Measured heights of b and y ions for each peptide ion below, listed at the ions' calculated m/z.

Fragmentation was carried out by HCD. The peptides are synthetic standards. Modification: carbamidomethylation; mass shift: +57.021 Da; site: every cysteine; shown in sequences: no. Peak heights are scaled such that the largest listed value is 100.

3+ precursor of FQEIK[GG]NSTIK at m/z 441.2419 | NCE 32
mz=562.320 int=100 y5,
mz=276.134 int=79 b2,
mz=147.113 int=73 y1,
mz=405.177 int=63 b3,
mz=448.277 int=53 y4,
mz=260.197 int=33 y2,
mz=361.245 int=24 y3,
mz=804.457 int=22 y6,
mz=518.261 int=21 b4,
mz=459.274 int=9 y7++,
mz=402.732 int=8 y6++,
mz=760.399 int=4 b5,
mz=917.541 int=4 y7

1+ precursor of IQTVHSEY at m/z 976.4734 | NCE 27
mz=535.215 int=100 y4,
mz=579.325 int=48 b5,
mz=666.357 int=32 b6,
mz=795.400 int=32 b7,
mz=735.331 int=21 y6,
mz=634.283 int=16 y5,
mz=343.198 int=12 b3,
mz=442.266 int=6 b4,
mz=863.389 int=5 y7

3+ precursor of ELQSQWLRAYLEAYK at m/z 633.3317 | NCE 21
mz=764.401 int=100 y12++,
mz=828.431 int=51 y13++,
mz=656.856 int=43 y10++,
mz=507.274 int=28 y8++,
mz=720.885 int=22 y11++,
mz=563.816 int=20 y9++,
mz=623.340 int=11 y5,
mz=243.134 int=9 b2,
mz=786.403 int=6 y6,
mz=857.440 int=6 y7,
mz=510.256 int=5 y4,
mz=371.193 int=3 b3,
mz=381.213 int=2 y3,
mz=312.174 int=1 y5++,
mz=393.705 int=1 y6++,
mz=556.796 int=1 b9++,
mz=885.446 int=1 b7

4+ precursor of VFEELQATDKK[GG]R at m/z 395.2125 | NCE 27
mz=416.735 int=100 y6++,
mz=381.217 int=40 y5++,
mz=505.229 int=39 b4,
mz=376.187 int=28 b3,
mz=247.144 int=27 b2,
mz=273.180 int=23 y3++,
mz=660.379 int=20 y4,
mz=480.765 int=19 y7++,
mz=545.352 int=16 y3,
mz=618.313 int=14 b5,
mz=175.119 int=12 y1,
mz=666.349 int=11 y10++,
mz=761.426 int=11 y5,
mz=537.307 int=9 y8++,
mz=832.464 int=9 y6,
mz=601.828 int=8 y9++,
mz=330.693 int=7 y4++,
mz=444.569 int=4 y10+++

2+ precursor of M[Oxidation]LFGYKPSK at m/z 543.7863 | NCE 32
mz=331.198 int=100 y3,
mz=826.446 int=88 y7,
mz=679.377 int=61 y6,
mz=261.127 int=57 b2,
mz=408.195 int=40 b3,
mz=413.727 int=24 y7++,
mz=459.293 int=20 y4,
mz=234.145 int=16 y2,
mz=147.113 int=15 y1,
mz=622.356 int=9 y5,
mz=939.530 int=9 y8,
mz=470.269 int=4 y8++,
mz=465.217 int=3 b4,
mz=628.280 int=3 b5,
mz=340.192 int=1 y6++